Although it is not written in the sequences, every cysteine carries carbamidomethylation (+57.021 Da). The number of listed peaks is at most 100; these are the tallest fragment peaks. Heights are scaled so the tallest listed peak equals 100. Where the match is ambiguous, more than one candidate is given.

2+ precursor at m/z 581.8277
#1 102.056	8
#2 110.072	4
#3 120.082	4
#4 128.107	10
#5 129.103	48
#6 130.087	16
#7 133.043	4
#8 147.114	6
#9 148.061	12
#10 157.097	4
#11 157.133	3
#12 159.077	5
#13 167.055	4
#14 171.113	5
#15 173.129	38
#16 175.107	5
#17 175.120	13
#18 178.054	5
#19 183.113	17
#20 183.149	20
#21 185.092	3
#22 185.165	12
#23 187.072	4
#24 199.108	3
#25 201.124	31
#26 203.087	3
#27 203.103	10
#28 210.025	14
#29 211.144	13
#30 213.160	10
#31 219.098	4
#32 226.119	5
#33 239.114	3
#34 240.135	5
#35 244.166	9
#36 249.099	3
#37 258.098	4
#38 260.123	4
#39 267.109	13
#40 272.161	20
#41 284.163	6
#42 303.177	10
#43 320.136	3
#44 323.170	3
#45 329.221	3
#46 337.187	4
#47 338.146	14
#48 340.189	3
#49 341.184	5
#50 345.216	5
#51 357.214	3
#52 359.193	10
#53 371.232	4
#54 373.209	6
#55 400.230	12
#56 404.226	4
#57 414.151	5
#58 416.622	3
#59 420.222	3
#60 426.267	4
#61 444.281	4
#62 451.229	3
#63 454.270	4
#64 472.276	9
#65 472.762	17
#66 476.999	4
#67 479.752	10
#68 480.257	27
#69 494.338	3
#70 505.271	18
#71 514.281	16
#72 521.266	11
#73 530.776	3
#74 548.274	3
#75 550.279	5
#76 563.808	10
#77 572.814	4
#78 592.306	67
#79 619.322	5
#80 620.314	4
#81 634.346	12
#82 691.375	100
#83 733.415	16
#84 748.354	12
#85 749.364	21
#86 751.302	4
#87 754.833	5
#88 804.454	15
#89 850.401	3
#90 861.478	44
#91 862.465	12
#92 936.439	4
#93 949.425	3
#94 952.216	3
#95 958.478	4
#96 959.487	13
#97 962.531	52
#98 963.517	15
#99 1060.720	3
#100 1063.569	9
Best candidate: VTTGIVSTTQR
Conf.: confident
Alternatives: n/a
PTMs: none; Mass error: +4.7 ppm; Explained intensity: 52%; Species: Homo sapiens; Neutral mass: 1161.641 Da
Fragment ions:
mz,ion
159.08,int(TG)
171.11,int(GI)
173.13,a(2)
175.11,int(TT-CO)
175.12,y(1)
183.11,b(2)-H2O
185.09,int(TT-H2O)
185.17,int(IV-CO)
201.12,b(2)
203.10,int(TT)
213.16,int(IV)
260.12,int(TTG)
272.16,int(TGI)
284.16,b(3)-H2O
303.18,y(2)
337.19,y(6)-H2O++
341.18,b(4)-H2O
357.21,int(GIVS)
359.19,b(4)
371.23,int(TGIV)
373.21,int(TTGI)
404.23,y(3)
444.28,a(5)
454.27,b(5)-H2O
472.28,b(5)
472.76,y(9)-H2O++
505.27,y(4)
572.81,prec-H2O++
592.31,y(5)
691.38,y(6)
804.45,y(7)
861.48,y(8)
962.53,y(9)
1063.57,y(10)

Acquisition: Organism of origin: Homo sapiens. Conditions of this sample: strain: HUVEC; material: endothelial cell lysate immunoprecipitate; treatment: VEGF; time: 60 min; extract: control IP (mouse IgG); method: nanoLC-MS/MS Q Exactive, label-free DDA. Fragmentation = HCD.